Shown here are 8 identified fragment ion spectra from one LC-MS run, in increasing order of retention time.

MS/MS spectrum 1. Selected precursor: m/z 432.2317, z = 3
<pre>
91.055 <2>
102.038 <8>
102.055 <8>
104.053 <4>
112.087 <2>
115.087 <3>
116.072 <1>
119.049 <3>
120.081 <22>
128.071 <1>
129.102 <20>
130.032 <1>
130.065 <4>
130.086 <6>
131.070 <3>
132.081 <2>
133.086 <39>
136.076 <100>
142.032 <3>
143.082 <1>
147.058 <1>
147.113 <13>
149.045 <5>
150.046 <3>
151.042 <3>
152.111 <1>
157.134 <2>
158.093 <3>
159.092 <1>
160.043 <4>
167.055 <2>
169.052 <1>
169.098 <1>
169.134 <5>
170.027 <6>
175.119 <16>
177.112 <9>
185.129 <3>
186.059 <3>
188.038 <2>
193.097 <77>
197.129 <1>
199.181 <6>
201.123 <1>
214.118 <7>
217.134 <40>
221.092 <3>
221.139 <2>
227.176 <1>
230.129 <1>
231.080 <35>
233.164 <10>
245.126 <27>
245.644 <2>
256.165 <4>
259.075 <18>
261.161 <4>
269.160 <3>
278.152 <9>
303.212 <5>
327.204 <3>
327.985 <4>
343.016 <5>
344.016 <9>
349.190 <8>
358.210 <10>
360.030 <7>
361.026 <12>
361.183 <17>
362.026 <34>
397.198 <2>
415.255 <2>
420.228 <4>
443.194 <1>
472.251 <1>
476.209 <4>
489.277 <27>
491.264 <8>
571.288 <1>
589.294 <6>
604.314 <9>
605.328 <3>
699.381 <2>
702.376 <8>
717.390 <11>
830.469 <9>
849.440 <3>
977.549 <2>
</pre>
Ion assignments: 147.11 = y1, 303.21 = y2, 152.11 = y2++, 489.28 = y4, 717.39 = y6, 830.47 = y7, 977.55 = y8, 221.09 = b2, 129.10 = y1-H2O, 130.09 = y1-NH3, 472.25 = y4-NH3, 699.38 = y6-H2O, 193.10 = a2, 358.21 = int(PFL), 102.06 = imm. E, 112.09 = imm. R-NH3, 120.08 = imm. F, 136.08 = imm. Y
Putative peptide: GYPFLLDGERK
How sure: almost certain, 99%
Modifications: none
Precursor mass error: +1.2 ppm
Explained intensity: 40%
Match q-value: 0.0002
Protein's organism: Priestia megaterium
Measured neutral mass: 1293.673 Da

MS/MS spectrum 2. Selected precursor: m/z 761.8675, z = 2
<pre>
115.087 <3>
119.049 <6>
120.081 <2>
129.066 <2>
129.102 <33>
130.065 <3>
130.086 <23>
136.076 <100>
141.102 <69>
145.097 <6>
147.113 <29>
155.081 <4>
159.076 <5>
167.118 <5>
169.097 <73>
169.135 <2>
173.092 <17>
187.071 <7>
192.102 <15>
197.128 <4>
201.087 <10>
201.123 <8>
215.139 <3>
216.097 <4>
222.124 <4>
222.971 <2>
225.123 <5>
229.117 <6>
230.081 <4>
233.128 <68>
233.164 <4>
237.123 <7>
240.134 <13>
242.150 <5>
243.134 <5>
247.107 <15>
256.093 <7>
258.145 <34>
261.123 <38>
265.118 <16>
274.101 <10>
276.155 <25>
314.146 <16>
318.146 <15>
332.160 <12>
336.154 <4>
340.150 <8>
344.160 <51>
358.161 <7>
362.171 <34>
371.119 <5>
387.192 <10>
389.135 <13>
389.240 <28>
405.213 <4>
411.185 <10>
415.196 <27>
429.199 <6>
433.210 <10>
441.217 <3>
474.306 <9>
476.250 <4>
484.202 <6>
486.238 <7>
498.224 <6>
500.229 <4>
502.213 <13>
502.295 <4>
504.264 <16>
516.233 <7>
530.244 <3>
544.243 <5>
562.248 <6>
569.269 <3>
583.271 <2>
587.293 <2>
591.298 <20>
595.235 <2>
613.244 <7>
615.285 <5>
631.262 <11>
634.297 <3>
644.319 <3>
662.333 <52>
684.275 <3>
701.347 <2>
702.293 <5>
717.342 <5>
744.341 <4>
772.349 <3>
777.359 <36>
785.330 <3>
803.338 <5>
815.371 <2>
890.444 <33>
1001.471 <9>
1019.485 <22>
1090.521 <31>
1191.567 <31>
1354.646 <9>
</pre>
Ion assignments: 147.11 = y1, 276.16 = y2, 389.24 = y3, 504.26 = y4, 591.30 = y5, 662.33 = y6, 777.36 = y7, 890.44 = y8, 1090.52 = y10, 1191.57 = y11, 1354.65 = y12, 169.10 = b2, 332.16 = b3, 433.21 = b4, 1019.49 = b10, 129.10 = y1-H2O, 130.09 = y1-NH3, 258.15 = y2-H2O, 644.32 = y6-H2O, 587.29 = y11-H2O++, 717.34 = y13-H2O++, 314.15 = b3-H2O, 415.20 = b4-H2O, 486.24 = b5-H2O, 615.29 = b6-H2O, 1001.47 = b10-H2O, 141.10 = a2, 405.21 = a4, 145.10 = int(TA-CO), 155.08 = int(TA-H2O), 159.08 = int(AS), 173.09 = int(TA), 187.07 = int(DA), 201.09 = int(AE), 201.12 = int(LD-CO), 215.14 = int(EL-CO), 225.12 = int(EL-H2O), 229.12 = int(LD), 233.13 = int(PY-CO), 237.12 = int(YT-CO), 243.13 = int(EL), 247.11 = int(YT-H2O), 256.09 = int(DAS-H2O), 261.12 = int(PY), 265.12 = int(YT), 274.10 = int(DAS), 318.15 = int(YTA-H2O), 336.15 = int(YTA), 340.15 = int(ELD-H2O), 344.16 = int(PYT-H2O), 358.16 = int(ELD), 362.17 = int(PYT), 429.20 = int(AELD), 562.25 = int(PYTAE), 136.08 = imm. Y
Putative peptide: APYTAELDASDIEK
How sure: almost certain, 99%
Modifications: none
Precursor mass error: +0.4 ppm
Explained intensity: 83%
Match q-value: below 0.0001
Protein's organism: Priestia megaterium
Measured neutral mass: 1521.720 Da

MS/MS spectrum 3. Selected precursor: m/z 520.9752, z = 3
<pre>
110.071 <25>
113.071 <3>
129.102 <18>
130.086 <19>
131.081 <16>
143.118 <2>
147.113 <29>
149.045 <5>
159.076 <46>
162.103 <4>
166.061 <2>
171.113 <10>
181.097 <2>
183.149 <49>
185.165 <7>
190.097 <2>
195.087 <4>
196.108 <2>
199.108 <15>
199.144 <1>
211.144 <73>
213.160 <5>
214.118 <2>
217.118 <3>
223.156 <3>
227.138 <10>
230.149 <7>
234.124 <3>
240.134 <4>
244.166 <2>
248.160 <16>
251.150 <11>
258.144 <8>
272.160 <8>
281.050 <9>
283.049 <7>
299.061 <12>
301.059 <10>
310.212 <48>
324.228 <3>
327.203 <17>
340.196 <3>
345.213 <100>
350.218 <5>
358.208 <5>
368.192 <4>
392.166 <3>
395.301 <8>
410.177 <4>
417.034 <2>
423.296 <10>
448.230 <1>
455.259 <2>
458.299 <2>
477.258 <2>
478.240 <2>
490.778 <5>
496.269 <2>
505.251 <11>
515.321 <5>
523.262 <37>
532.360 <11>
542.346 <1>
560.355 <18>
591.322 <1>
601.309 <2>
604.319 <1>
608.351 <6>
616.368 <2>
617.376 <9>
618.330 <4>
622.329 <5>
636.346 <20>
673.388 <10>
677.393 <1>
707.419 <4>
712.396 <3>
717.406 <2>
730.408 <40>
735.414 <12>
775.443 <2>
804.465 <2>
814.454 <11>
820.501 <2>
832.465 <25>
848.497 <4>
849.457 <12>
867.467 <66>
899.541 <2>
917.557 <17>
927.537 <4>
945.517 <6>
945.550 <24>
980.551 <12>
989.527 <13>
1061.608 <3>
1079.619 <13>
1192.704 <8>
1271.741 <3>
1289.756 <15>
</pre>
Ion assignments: 147.11 = y1, 248.16 = y2, 345.21 = y3, 458.30 = y4, 515.32 = y5, 616.37 = y6, 673.39 = y7, 730.41 = y8, 867.47 = y9, 980.55 = y10, 490.78 = y10++, 1079.62 = y11, 1192.70 = y12, 1289.76 = y13, 159.08 = b2, 272.16 = b3, 945.55 = b10, 129.10 = y1-H2O, 130.09 = y1-NH3, 230.15 = y2-H2O, 327.20 = y3-H2O, 712.40 = y8-H2O, 849.46 = y9-H2O, 1061.61 = y11-H2O, 1271.74 = y13-H2O, 927.54 = b10-H2O, 131.08 = a2, 244.17 = a3, 917.56 = a10, 143.12 = int(GL-CO), 171.11 = int(GL), 181.10 = int(PT-H2O), 183.15 = int(LP-CO), 185.17 = int(LV-CO), 195.09 = int(HG), 199.11 = int(PT), 211.14 = int(LP), 213.16 = int(LV), 223.16 = int(LH-CO), 251.15 = int(LH), 310.21 = int(PLV), 324.23 = int(LPL), 350.22 = int(VLH), 423.30 = int(LPLV), 560.36 = int(PLVLH), 617.38 = int(PLVLHG), 110.07 = imm. H
Putative peptide: TGLPLVLHGGTGIPTK
How sure: almost certain, 99%
Modifications: none
Precursor mass error: +0.2 ppm
Explained intensity: 72%
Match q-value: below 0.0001
Protein's organism: Priestia megaterium
Measured neutral mass: 1559.904 Da

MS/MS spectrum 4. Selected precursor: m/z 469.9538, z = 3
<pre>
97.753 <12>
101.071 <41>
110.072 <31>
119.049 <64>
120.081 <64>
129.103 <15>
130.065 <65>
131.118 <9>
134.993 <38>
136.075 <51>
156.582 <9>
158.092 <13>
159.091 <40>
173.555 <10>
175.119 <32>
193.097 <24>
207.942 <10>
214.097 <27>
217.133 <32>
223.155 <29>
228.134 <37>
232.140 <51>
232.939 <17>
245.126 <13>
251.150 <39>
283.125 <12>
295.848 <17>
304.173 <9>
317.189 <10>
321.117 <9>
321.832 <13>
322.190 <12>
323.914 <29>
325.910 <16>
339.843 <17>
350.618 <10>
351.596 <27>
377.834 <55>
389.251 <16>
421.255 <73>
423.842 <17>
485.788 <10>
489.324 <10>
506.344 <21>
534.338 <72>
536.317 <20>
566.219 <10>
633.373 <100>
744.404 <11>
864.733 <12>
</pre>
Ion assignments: 175.12 = y1, 389.25 = y3, 536.32 = y4, 633.37 = y5, 317.19 = y5++, 251.15 = b2, 322.19 = b3, 421.26 = b4, 534.34 = b5, 158.09 = y1-NH3, 744.40 = y6-NH3, 485.79 = y8-NH3++, 304.17 = b3-H2O, 223.16 = a2, 506.34 = a5, 101.07 = imm. Q, 110.07 = imm. H, 120.08 = imm. F
Putative peptide: HIAVLLQPFLTR
How sure: almost certain, 99%
Modifications: none
Precursor mass error: -0.2 ppm
Explained intensity: 44%
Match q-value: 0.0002
Protein's organism: Priestia megaterium
Measured neutral mass: 1406.840 Da

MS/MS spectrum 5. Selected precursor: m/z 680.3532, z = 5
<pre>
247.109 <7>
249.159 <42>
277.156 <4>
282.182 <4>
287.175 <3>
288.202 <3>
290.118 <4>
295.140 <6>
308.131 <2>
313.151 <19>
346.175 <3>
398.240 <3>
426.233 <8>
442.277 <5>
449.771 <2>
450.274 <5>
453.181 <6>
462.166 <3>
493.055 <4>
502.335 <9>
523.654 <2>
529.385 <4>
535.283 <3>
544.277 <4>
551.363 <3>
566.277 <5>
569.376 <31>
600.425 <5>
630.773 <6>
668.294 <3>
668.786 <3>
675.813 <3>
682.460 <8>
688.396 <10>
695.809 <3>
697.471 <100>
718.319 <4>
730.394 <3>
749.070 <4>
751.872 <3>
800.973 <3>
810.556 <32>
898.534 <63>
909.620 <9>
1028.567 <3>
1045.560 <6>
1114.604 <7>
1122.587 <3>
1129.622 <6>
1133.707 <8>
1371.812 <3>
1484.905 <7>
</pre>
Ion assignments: 529.39 = y4, 600.43 = y5, 697.47 = y6, 810.56 = y7, 909.62 = y8, 1133.71 = y10, 1371.81 = y12, 1484.91 = y13, 1045.56 = y18++, 1122.59 = y20++, 277.16 = b2, 346.18 = b3-H2O, 249.16 = a2, 282.18 = int(LPA), 290.12 = int(SAM), 295.14 = int(PTN-H2O), 313.15 = int(PTN), 426.23 = int(PTNL), 551.36 = int(PALLR)
Putative peptide: YISAMPTNLYGPNDNFDLHTSHVLPALLRK
How sure: highly likely, 90%
Modifications: none
Precursor mass error: +0.2 ppm
Explained intensity: 54%
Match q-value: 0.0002
Protein's organism: Priestia megaterium
Measured neutral mass: 3396.730 Da

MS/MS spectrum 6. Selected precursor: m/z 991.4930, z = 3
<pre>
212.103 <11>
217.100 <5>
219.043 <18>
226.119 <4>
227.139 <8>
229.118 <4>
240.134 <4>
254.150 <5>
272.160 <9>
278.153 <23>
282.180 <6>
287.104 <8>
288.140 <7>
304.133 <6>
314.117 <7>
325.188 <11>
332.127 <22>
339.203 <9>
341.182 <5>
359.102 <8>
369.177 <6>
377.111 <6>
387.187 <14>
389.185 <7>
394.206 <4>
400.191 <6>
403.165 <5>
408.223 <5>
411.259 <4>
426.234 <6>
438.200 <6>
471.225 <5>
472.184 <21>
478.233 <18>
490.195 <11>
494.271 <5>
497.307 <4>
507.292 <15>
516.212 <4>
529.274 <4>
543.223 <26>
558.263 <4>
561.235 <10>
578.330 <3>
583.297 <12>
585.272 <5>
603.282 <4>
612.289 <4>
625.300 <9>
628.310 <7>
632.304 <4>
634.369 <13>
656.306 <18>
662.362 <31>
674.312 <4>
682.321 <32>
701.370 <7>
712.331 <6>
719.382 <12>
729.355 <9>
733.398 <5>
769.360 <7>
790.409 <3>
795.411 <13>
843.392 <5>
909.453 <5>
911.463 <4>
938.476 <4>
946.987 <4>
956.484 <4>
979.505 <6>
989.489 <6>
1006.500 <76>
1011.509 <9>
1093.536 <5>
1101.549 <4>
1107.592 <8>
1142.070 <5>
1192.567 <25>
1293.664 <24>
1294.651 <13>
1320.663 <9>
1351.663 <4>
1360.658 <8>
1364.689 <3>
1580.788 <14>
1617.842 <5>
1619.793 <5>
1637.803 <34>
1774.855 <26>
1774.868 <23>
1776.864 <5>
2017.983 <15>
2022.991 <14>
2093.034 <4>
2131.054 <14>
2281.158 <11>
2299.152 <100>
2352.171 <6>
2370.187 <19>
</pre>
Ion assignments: 278.15 = y2, 478.23 = y4, 625.30 = y5, 682.32 = y6, 795.41 = y7, 909.45 = y8, 1006.50 = y9, 1192.57 = y11, 1320.66 = y12, 1580.79 = y14, 1637.80 = y15, 1774.86 = y16, 2017.98 = y19, 2131.05 = y20, 1101.55 = y21++, 2299.15 = y22, 2370.19 = y23, 272.16 = b3, 387.19 = b4, 490.20 = b5, 603.28 = b6, 674.31 = b7, 389.19 = y3-H2O, 989.49 = y9-NH3, 1619.79 = y15-H2O, 2281.16 = y22-H2O, 2352.17 = y23-H2O, 254.15 = b3-H2O, 369.18 = b4-H2O, 472.18 = b5-H2O, 585.27 = b6-H2O, 656.31 = b7-H2O, 212.10 = int(PN), 217.10 = int(CL), 219.04 = int(DC), 229.12 = int(ID), 240.13 = int(APA), 282.18 = int(LAP), 288.14 = int(CLA), 325.19 = int(PNL), 332.13 = int(IDC), 339.20 = int(PALG), 403.17 = int(DCLA), 426.23 = int(PALGS), 529.27 = int(PNLGF)
Putative peptide: TGIDCLAPALGSVHGPYKGEPNLGFAEMK
How sure: almost certain, 99%
Modifications: none
Precursor mass error: -0.0 ppm
Explained intensity: 61%
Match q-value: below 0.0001
Protein's organism: Priestia megaterium
Measured neutral mass: 2971.457 Da

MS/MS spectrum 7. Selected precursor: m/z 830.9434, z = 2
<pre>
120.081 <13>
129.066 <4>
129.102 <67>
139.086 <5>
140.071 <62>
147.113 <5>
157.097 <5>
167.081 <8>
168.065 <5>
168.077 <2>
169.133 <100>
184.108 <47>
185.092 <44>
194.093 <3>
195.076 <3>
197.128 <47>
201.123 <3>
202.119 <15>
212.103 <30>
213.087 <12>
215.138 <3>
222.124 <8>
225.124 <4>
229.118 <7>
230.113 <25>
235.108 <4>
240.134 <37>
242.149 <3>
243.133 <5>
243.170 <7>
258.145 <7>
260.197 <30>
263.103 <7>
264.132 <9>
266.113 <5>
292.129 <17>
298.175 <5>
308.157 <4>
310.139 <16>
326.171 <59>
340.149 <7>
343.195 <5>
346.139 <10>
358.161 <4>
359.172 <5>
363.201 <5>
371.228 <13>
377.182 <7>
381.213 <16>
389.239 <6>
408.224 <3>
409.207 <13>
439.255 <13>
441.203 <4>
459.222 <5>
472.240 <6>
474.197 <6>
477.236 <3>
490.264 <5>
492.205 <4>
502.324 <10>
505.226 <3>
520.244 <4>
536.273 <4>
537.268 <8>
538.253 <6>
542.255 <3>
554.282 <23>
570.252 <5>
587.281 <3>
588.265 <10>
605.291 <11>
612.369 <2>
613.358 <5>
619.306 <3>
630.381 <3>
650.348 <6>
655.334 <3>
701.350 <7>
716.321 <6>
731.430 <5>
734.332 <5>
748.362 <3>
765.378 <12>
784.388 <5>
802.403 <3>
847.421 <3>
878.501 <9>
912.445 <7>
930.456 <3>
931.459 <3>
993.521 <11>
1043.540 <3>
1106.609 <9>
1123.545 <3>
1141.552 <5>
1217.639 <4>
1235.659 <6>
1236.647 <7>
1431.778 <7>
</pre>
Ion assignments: 260.20 = y2, 389.24 = y3, 502.32 = y4, 630.38 = y5, 731.43 = y6, 878.50 = y7, 993.52 = y8, 1106.61 = y9, 1235.66 = y10, 1431.78 = y12, 230.11 = b2, 930.46 = b8, 243.17 = y2-NH3, 371.23 = y3-H2O, 612.37 = y5-H2O, 613.36 = y5-NH3, 1217.64 = y10-H2O, 212.10 = b2-H2O, 213.09 = b2-NH3, 310.14 = b3-NH3, 408.22 = b4-H2O, 409.21 = b4-NH3, 537.27 = b5-H2O, 538.25 = b5-NH3, 650.35 = b6-H2O, 765.38 = b7-H2O, 912.45 = b8-H2O, 1141.55 = b10-H2O, 202.12 = a2, 298.18 = int(TPV), 326.17 = int(PVE), 340.15 = int(ELD-H2O), 343.20 = int(TQI), 358.16 = int(ELD), 359.17 = int(FTQ-H2O), 377.18 = int(FTQ), 439.26 = int(PVEL), 472.24 = int(TQIE), 477.24 = int(LDFT), 490.26 = int(FTQI), 492.21 = int(DFTQ), 505.23 = int(ELDF), 554.28 = int(PVELD), 701.35 = int(PVELDF), 120.08 = imm. F, 931.46 = b8 iso1
Putative peptide: QTPVELDFTQIEKI
How sure: almost certain, 99%
Modifications: none
Precursor mass error: +0.2 ppm
Explained intensity: 41%
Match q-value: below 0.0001
Protein's organism: Priestia megaterium
Measured neutral mass: 1659.872 Da

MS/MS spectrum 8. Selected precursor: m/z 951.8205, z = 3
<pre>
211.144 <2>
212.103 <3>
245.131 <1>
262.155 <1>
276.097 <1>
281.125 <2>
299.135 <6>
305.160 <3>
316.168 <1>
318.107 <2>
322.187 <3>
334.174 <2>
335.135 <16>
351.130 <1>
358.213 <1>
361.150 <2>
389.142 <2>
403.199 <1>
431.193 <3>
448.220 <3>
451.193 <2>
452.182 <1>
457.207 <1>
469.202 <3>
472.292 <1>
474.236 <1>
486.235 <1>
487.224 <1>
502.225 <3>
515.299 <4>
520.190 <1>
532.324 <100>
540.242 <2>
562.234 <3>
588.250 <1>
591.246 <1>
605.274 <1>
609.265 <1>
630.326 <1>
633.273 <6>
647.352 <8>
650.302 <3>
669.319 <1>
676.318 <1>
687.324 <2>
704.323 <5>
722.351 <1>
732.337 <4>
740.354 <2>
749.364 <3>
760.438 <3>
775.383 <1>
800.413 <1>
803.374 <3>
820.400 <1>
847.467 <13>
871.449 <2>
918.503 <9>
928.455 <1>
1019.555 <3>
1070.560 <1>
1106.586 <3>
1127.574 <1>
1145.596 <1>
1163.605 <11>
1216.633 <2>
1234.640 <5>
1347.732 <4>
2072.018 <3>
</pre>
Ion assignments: 322.19 = y2, 532.32 = y4, 647.35 = y5, 760.44 = y6, 847.47 = y7, 918.50 = y8, 1019.56 = y9, 1106.59 = y10, 1163.61 = y11, 1234.64 = y12, 1347.73 = y13, 335.14 = b3, 448.22 = b4, 650.30 = b6, 749.36 = b7, 820.40 = b8, 305.16 = y2-NH3, 515.30 = y4-NH3, 630.33 = y5-NH3, 1145.60 = y11-H2O, 1216.63 = y12-H2O, 318.11 = b3-NH3, 431.19 = b4-NH3, 562.23 = b5-NH3, 633.27 = b6-NH3, 732.34 = b7-NH3, 803.37 = b8-NH3, 211.14 = int(PI), 212.10 = int(PN), 245.13 = int(LM), 281.13 = int(PNS-H2O), 299.14 = int(PNS), 316.17 = int(LMA), 334.17 = int(GYL), 358.21 = int(PIF)
Putative peptide: NGYLMAVAPNSSTSIIAGSTASIDPIFR
How sure: almost certain, 99%
Modifications: none
Precursor mass error: +0.6 ppm
Explained intensity: 81%
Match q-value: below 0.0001
Protein's organism: Priestia megaterium
Measured neutral mass: 2852.440 Da

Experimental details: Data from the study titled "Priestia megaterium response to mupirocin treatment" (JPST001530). Organism(s): Priestia megaterium NBRC 15308 = ATCC 14581. Sample conditions: strain: NBRC 15308 (ATCC 14581). The proteins had been digested by trypsin. What were the spectra measured on? Q Exactive.